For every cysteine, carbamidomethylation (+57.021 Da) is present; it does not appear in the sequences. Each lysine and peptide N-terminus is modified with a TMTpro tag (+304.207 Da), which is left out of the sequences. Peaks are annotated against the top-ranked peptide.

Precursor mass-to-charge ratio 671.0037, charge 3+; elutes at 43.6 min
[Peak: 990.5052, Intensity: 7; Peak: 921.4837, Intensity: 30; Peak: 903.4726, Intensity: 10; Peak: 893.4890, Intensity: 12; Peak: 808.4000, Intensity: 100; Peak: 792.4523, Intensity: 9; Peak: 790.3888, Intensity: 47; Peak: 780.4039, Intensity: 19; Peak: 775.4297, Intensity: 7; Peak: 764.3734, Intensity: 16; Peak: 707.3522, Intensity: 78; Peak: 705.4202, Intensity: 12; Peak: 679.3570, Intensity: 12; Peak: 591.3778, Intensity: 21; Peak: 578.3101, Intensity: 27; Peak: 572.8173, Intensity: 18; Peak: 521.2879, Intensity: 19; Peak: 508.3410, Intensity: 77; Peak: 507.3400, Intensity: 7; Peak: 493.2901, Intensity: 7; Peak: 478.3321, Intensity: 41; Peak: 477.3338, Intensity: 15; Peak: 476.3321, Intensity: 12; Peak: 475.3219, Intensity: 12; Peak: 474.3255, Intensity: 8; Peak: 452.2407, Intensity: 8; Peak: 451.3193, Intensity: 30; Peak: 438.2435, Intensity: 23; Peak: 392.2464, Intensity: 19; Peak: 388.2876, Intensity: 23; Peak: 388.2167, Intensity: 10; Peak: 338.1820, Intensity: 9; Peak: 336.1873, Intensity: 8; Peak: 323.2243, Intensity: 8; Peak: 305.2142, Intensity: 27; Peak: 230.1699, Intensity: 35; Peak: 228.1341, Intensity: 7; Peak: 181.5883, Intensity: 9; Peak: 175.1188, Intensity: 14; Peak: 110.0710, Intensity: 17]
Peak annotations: 451.32 y1 +K | 508.34 y2 +G | 392.25 b1 +S | 521.29 b2 +E | 578.31 b3 +G | 707.35 b4 +E | 808.40 b5 +T | 921.48 b6 +I | 591.38 y3-CH4SO | 705.42 y4-CH4SO | 792.45 y5-CH4SO | 790.39 b5-H2O | 903.47 b6-H2O | 493.29 a2 | 679.36 a4 | 780.40 a5 | 893.49 a6 | 305.21 cleaved tag
Best candidate: SEGETIM[Oxidation]SSNM[Oxidation]GK, probability 0.99
Formula: C69[13C]14H141N17[15N]4O31S2; Theoretical neutral mass: 2009.9895 Da; Matched intensity: 64%; Backbone bonds with an ion: 8 of 12; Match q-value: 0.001; Observed mass: 2009.989 Da

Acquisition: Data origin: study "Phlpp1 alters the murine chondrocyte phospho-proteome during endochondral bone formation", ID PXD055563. organism=Mus musculus. Recorded for this sample: material: chondrocytes; extract: total protein (unenriched); fraction: 06. Digestion was done with trypsin. Instrument = Orbitrap Fusion Lumos.